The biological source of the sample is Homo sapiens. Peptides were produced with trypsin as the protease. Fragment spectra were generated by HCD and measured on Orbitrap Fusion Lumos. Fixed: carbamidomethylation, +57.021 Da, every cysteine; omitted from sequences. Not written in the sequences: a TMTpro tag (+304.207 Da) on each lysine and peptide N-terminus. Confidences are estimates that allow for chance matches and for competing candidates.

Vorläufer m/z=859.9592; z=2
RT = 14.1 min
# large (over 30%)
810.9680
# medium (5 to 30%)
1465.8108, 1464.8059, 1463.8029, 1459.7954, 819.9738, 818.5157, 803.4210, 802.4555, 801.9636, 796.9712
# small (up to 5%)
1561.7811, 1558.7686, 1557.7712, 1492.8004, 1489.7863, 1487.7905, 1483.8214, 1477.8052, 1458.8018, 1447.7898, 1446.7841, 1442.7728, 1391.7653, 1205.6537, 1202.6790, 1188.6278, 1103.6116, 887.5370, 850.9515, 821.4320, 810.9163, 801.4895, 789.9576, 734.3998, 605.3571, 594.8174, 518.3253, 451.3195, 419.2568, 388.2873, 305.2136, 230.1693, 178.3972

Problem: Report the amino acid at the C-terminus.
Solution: Lysine, symbol K.

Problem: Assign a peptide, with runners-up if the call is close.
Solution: NVSES(+79.97)PNRK
Est. probability: 99%
Runners-up: n/a

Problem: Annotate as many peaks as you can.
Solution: 305.2136 is intact tag | 419.2568 is b1 | 451.3195 is y1 | 518.3253 is b2 | 605.3571 is b3 | 734.3998 is b4 | 801.4895 is y4-NH3 | 803.4210 is b5-H3PO4 | 810.9680 is parent-H3PO4++ | 818.5157 is y4 | 850.9515 is parent-H2O++ | 887.5370 is y5-H3PO4 | 1103.6116 is y7-H3PO4 | 1202.6790 is y8-H3PO4